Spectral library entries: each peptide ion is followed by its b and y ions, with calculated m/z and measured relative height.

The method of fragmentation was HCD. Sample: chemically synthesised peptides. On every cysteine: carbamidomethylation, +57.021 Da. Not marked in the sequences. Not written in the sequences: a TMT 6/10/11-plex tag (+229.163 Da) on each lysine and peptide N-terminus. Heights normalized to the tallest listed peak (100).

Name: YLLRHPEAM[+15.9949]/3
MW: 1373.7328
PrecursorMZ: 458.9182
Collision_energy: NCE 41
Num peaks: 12
166.053 61 y_1
237.090 22 y_2
388.255 100 b_4^2
393.234 58 b_1
456.784 49 b_5^2
505.311 14 b_6^2
506.318 84 b_2
569.832 31 b_7^2
605.351 4 b_8^2
619.402 53 b_3
775.503 39 b_4
982.514 7 y_8

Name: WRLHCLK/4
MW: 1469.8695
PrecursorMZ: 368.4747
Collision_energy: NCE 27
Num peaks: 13
245.184 1 y_2^2
274.836 7 b_4^3
286.679 6 b_2^2
325.199 7 y_3^2
328.180 11 b_5^3
343.221 3 b_3^2
365.874 1 b_6^3
376.276 100 y_1
411.750 90 b_4^2
489.360 20 y_2
491.766 36 b_5^2
649.390 3 y_3
685.435 1 b_3

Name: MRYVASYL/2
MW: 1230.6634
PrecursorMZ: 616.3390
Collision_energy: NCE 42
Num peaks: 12
132.102 57 y_1
295.165 68 y_2
361.211 40 b_1
390.225 45 b_4^2
425.744 65 b_5^2
469.260 100 b_6^2
517.312 38 b_2
680.375 22 b_3
779.444 32 b_4
850.481 25 b_5
871.467 8 y_7
937.513 45 b_6

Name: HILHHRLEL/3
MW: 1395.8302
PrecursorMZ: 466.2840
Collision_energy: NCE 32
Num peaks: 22
132.102 12 y_1
184.118 4 b_1^2
240.660 7 b_2^2
297.202 5 b_3^2
334.198 26 y_5^2
365.732 7 b_4^2
367.229 88 b_1
402.727 54 y_6^2
434.261 3 b_5^2
459.269 5 y_7^2
480.313 95 b_2
512.312 5 b_6^2
515.811 3 y_8^2
530.330 19 y_4
568.854 3 b_7^2
593.397 78 b_3
633.375 9 b_8^2
667.389 100 y_5
730.456 12 b_4
804.448 51 y_6
917.532 8 y_7
1030.616 4 y_8

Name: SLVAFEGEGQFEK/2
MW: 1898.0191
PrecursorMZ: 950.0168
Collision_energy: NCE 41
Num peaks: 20
317.202 91 b_1
376.276 44 y_1
430.286 100 b_2
505.318 19 y_2
529.355 73 b_3
600.392 58 b_4
652.387 20 y_3
747.460 17 b_5
780.445 4 y_4
837.467 16 y_5
876.503 14 b_6
933.524 6 b_7
966.509 3 y_6
1023.531 12 y_7
1062.567 7 b_8
1119.588 4 b_9
1152.573 5 y_8
1247.647 3 b_10
1299.642 5 y_9
1370.679 4 y_10

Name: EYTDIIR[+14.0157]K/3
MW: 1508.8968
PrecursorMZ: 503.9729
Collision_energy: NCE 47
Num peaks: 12
359.213 40 b_1
376.276 60 y_1
386.784 21 y_4^2
444.297 2 y_5^2
494.821 2 y_6^2
522.276 20 b_2
576.353 2 y_7^2
623.324 9 b_3
738.351 100 b_4
772.561 1 y_4
851.435 10 b_5
964.519 2 b_6

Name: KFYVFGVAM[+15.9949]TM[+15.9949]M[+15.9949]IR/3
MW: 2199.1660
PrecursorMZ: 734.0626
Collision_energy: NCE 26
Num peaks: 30
175.119 21 y_1
294.218 11 b_1^2
367.752 12 b_2^2
415.682 4 y_6^2
449.284 50 b_3^2
451.201 10 y_7^2
498.818 100 b_4^2
500.735 5 y_8^2
529.246 3 y_9^2
572.352 86 b_5^2
582.274 7 y_4
600.863 61 b_6^2
602.780 7 y_10^2
650.397 81 b_7^2
683.321 10 y_5
685.915 54 b_8^2
759.433 19 b_9^2
809.957 6 b_10^2
830.357 12 y_6
883.475 7 b_11^2
901.394 27 y_7
956.992 7 b_12^2
996.628 8 b_4
1000.462 5 y_8
1013.534 9 b_13^2
1057.484 18 y_9
1143.697 6 b_5
1204.552 20 y_10
1299.786 6 b_7
1303.621 6 y_11